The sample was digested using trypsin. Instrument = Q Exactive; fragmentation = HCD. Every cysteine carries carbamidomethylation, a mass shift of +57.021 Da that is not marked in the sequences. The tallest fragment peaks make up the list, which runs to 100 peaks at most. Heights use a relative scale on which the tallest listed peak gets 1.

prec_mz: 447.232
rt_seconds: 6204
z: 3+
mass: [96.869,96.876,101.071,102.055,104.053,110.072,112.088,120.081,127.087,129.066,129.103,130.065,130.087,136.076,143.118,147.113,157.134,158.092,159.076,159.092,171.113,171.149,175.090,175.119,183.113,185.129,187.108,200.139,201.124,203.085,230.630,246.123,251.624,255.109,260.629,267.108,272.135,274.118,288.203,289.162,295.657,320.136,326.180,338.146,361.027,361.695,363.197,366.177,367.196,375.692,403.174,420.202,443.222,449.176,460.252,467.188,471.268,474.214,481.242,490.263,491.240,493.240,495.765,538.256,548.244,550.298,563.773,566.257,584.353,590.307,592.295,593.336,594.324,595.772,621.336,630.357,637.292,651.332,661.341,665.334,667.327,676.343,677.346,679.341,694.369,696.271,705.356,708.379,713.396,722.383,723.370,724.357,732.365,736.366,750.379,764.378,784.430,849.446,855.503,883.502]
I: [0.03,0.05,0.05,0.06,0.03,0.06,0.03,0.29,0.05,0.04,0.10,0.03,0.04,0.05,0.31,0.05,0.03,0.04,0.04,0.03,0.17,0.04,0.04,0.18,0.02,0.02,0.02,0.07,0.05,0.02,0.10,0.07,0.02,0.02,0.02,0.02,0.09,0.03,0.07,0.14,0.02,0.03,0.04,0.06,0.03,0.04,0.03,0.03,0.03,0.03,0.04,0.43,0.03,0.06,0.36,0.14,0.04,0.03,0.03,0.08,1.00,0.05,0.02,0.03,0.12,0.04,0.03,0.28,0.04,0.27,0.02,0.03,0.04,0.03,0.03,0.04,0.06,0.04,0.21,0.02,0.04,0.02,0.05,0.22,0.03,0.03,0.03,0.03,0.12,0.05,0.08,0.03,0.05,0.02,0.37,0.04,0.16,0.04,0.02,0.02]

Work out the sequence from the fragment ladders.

With a charge of 3+, the precursor at m/z 447.232 amounts to 1338.674 Da as a neutral molecule.

The y ladder begins at 19.018 (water plus a proton) and is read from the C-terminus:
y1 175.119: +156.101 = R
y2 289.162: +114.043 = N
y3 420.202: +131.040 = M
y4 491.240: +71.038 = A
y5 590.307: +99.067 = V
y6 661.341: +71.034 = A
MH+ - last y ion: 678.34 = a gap, left open

We read the b series from the N-terminus, starting from a proton (1.007):
b ion 338.146: +337.139 = a gap, left open
b ion 467.188: +129.042 = E
b ion 566.257: +99.069 = V
b ion 679.341: +113.084 = L/I
b ion 750.379: +71.038 = A
b ion 849.446: +99.067 = V

These steps get as far as <337.139>EVLAVAMNR, leaving the gaps open. I and L are not distinguished.

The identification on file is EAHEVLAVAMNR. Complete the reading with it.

Gap 337.139 -> EAH (337.139)
Calculated mass 1338.671 Da; observed 1338.674 Da.

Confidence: very strong, 99%
Peak identities: 102.055 = a1 | 104.053 = M immonium | 110.072 = H immonium | 112.088 = R-NH3 immonium | 143.118 = AV-CO internal | 157.134 = LA-CO internal | 158.092 = y1-NH3 | 171.113 = AV internal | 175.090 = AM-CO internal | 175.119 = y1 | 185.129 = LA internal | 203.085 = AM internal | 246.123 = y4 2+ | 267.108 = HE internal | 272.135 = y2-NH3 | 289.162 = y2 | 295.657 = y5 2+ | 320.136 = b3-H2O | 338.146 = b3 | 366.177 = HEV internal | 375.692 = b7 2+ | 403.174 = y3-NH3 | 420.202 = y3 | 449.176 = b4-H2O | 467.188 = b4 | 474.214 = y4-NH3 | 491.240 = y4 | 548.244 = b5-H2O | 566.257 = b5 | 590.307 = y5 | 661.341 = y6 | 679.341 = b6 | 722.383 = a7 | 732.365 = b7-H2O | 750.379 = b7 | 849.446 = b8